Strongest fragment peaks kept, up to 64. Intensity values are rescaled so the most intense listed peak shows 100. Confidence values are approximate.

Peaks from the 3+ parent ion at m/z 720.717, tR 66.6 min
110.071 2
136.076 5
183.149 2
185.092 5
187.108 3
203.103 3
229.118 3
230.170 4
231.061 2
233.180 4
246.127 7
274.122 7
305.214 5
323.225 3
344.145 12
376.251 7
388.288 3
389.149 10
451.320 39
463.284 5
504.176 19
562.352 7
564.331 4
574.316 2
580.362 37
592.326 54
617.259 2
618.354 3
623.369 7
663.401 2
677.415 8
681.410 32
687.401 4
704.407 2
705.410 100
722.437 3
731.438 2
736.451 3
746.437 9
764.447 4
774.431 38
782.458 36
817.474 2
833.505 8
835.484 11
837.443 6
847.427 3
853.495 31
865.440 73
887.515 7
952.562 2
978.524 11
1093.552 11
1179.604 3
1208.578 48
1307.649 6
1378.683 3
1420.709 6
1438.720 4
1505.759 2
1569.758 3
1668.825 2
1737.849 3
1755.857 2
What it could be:
* [TMTpro]-ASEIC[Carbamidomethyl]LDDVATTEK[TMTpro] [99%]
Modified residues: a TMTpro tag on the N-terminus, carbamidomethylation on C5 and a TMTpro tag on K14; Elemental formula: C79[13C]14H156N18[15N]4O33S; Calculated mass: 2159.1277 Da; Bonds covered: 13 of 13; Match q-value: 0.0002; Source protein: Nischarin (Nisch, Q4G017); Protein positions: 433-446; Organism: Rattus norvegicus; Neutral mass: 2159.129 Da
Fragment annotation:
110.071 2 unknown
136.076 5 unknown
183.149 2 unknown
185.092 5 int TT-H2O
187.108 3 unknown
203.103 3 int TT
229.118 3 int LD
230.170 4 unknown
231.061 2 int DD
233.180 4 unknown
246.127 7 int IC[Carbamidomethyl]-CO
274.122 7 int IC[Carbamidomethyl]
305.214 5 intact tag
323.225 3 unknown
344.145 12 int LDD
376.251 7 b1
388.288 3 unknown
389.149 10 int C[Carbamidomethyl]LD
451.320 39 y1
463.284 5 b2
504.176 19 int C[Carbamidomethyl]LDD
562.352 7 y2-H2O
564.331 4 a3
574.316 2 b3-H2O
580.362 37 y2
592.326 54 b3
617.259 2 unknown
618.354 3 unknown
623.369 7 unknown
663.401 2 y3-H2O
677.415 8 a4
681.410 32 y3
687.401 4 b4-H2O
704.407 2 unknown
705.410 100 b4
722.437 3 unknown
731.438 2 unknown
736.451 3 unknown
746.437 9 unknown
764.447 4 y4-H2O
774.431 38 unknown
782.458 36 y4
817.474 2 unknown
833.505 8 unknown
835.484 11 y5-H2O
837.443 6 a5
847.427 3 b5-H2O
853.495 31 y5
865.440 73 b5
887.515 7 unknown
952.562 2 y6
978.524 11 b6
1093.552 11 b7
1179.604 3 unknown
1208.578 48 b8
1307.649 6 b9
1378.683 3 b10
1420.709 6 unknown
1438.720 4 unknown
1505.759 2 unknown
1569.758 3 unknown
1668.825 2 unknown
1737.849 3 unknown
1755.857 2 unknown

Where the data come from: Derived from Rattus norvegicus. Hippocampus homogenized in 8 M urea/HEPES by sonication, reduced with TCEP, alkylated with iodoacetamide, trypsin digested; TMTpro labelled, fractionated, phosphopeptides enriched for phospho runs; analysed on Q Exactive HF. Recorded for this sample: material: hippocampus; time: aged (70 weeks old at start); tmt mix: ethanol gavage and water gavage rats; fraction: 16. enzyme=trypsin. The peptides were measured on Q Exactive HF.